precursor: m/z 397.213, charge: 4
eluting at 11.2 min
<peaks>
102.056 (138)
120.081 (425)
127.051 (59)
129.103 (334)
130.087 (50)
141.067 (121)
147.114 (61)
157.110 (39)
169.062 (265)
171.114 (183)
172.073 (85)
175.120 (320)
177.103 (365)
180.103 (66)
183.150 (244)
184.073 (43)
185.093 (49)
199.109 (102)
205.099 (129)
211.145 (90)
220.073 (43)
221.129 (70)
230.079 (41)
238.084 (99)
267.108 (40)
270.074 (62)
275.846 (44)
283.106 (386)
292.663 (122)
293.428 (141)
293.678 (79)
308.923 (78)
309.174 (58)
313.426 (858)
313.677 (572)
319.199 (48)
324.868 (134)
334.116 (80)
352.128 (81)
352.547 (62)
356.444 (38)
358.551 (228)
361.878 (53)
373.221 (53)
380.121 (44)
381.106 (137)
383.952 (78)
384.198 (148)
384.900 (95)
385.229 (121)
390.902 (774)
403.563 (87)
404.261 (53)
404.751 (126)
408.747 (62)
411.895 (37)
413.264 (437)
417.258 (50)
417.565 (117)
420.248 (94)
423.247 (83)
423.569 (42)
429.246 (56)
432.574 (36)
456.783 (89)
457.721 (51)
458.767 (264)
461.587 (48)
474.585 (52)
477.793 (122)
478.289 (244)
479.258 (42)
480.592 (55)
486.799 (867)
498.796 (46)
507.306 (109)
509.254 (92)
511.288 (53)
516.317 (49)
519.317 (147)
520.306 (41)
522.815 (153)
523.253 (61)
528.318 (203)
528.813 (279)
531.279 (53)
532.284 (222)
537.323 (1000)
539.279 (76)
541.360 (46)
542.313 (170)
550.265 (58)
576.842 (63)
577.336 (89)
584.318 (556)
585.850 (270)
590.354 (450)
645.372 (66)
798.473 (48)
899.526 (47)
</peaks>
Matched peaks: y1+ +R = 175.12; y4+ +PLR = 541.36; y7++ +GAR = 413.26; y7+++ = 275.85; y8++ +F = 486.80; y8+++ = 324.87; y9++ +T = 537.32; y9+++ = 358.55; y10++ +P = 585.85; y10+++ = 390.90; y11+++ +D = 429.25; y1-H2O+ = 157.11; y7-NH3++ = 404.75; y8-NH3++ = 478.29; y9-H2O++ = 528.32; y9-NH3++ = 528.81; y10-H2O++ = 576.84; y10-NH3++ = 577.34; b2-H2O+ = 169.06; b3-H2O+ = 283.11; a1+ = 102.06; int(PT-CO) = 171.11; int(GN) = 172.07; int(FG-CO) = 177.10; int(PL-CO) = 183.15; int(PT) = 199.11; int(FG) = 205.10; int(PL) = 211.15; int(ND) = 230.08; imm. F = 120.08
Peptide: EGNDPTFGARPLRR (confidence 99%)
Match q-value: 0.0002
Protein match: ATP-dependent Clp protease ATP-binding subunit signature (DEACI_0692, A0A8S0VVS2)
Neutral mass: 1584.823 Da

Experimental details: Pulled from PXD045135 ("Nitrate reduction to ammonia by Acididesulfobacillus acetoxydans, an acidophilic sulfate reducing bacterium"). Organism of origin: Acididesulfobacillus acetoxydans. Conditions of this sample: strain: DSM 29876; material: cells; medium: anoxic basal medium with glycerol and yeast extract; time: mid-exponential phase; treatment: sulfate as electron acceptor (20 mM sulfate). Proteins were proteolysed with trypsin. Instrument used: Orbitrap Exploris 480. Fragmentation used: HCD.